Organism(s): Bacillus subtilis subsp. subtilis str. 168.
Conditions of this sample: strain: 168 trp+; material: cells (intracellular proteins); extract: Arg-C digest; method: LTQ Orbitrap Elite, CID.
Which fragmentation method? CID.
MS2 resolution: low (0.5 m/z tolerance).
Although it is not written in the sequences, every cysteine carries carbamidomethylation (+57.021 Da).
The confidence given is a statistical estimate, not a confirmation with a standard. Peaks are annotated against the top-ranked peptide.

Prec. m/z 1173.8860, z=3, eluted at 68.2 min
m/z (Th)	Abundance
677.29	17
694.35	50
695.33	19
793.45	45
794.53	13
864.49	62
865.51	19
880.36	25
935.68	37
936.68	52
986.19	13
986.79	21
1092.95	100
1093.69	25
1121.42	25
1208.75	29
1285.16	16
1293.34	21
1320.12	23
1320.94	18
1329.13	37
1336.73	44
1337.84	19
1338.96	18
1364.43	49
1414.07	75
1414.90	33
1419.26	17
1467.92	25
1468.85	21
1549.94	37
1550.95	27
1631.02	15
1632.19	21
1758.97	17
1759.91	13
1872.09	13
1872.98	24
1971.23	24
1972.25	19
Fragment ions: no assignments
Candidate peptides: no reliable match
Precursor neutral mass: 3518.636 Da